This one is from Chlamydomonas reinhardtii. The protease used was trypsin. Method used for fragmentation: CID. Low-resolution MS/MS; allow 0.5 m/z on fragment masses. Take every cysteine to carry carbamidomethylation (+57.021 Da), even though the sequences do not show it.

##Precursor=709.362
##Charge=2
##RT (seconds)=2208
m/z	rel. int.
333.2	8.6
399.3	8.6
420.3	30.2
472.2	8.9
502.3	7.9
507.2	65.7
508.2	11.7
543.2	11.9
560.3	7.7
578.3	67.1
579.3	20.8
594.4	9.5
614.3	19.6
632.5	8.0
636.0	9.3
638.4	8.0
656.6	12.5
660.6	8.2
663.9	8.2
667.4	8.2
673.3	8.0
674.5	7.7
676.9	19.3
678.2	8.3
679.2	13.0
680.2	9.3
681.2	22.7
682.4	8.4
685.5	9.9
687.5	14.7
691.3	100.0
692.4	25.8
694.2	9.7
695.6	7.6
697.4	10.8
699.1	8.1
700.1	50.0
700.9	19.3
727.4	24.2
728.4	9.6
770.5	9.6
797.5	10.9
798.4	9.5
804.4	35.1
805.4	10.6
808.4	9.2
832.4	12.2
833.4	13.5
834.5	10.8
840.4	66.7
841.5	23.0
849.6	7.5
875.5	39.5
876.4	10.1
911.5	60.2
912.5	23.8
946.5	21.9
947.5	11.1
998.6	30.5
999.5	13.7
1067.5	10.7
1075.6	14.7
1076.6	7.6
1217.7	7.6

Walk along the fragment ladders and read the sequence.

Converting the precursor at m/z 709.362 (2+) to neutral mass gives 1416.709 Da.

y-ion ladder, read starting at the C-terminus, from H2O plus a proton (19.018):
y? 333.2: +314.2 = a gap, perhaps K/Q + W
y? 420.3: +87.1 = S
y? 507.2: +86.9 = S
y? 578.3: +71.1 = A
y? 691.3: +113.0 = L/I
y? 804.4: +113.1 = L/I
y? 875.5: +71.1 = A
y? 946.5: +71.0 = A
y? 1075.6: +129.1 = E
y? 1217.7: +142.1 = tentatively A + A
From the final y ion to the full peptide (MH+): 200.0 = a gap, perhaps A + E, or L/I + S, or T + V

Here is the b series, read from the N-terminus and starting from a proton (1.007):
b? 472.2: +471.2 = unidentified residues
b? 543.2: +71.0 = A
b? 614.3: +71.1 = A
b? 727.4: +113.1 = L/I
b? 840.4: +113.0 = L/I
b? 911.5: +71.1 = A
b? 998.6: +87.1 = S

Reading, N- to C-terminus: [gap 200.0][gap 142.1]EAALLASS[gap 314.2] (unresolved stretches are given as masses). Each L may be isoleucine.

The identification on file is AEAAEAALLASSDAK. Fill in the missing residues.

200.0 = AE (calculated 200.080)
142.1 = AA (calculated 142.074)
314.2 = DAK (calculated 314.159)
Whole peptide: calculated 1416.710 Da, measured 1416.709.

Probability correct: 99%
Annotated peaks: y3 at 333.2, y4 at 420.3, b5 at 472.2, y5 at 507.2, y5 iso1 at 508.2, b6 at 543.2, y6-H2O at 560.3, y6 at 578.3, y6 iso1 at 579.3, b7 at 614.3, y7-H2O at 673.3, y7 at 691.3, y7 iso1 at 692.4, precursor-H2O(2+) at 700.1, b8 at 727.4, b8 iso1 at 728.4, y8 at 804.4, y8 iso1 at 805.4, b9 at 840.4, b9 iso1 at 841.5, y9 at 875.5, y9 iso1 at 876.4, b10 at 911.5, b10 iso1 at 912.5, y10 at 946.5, y10 iso1 at 947.5, b11 at 998.6, b11 iso1 at 999.5, b12-H2O at 1067.5, y11 at 1075.6, y11 iso1 at 1076.6, y13 at 1217.7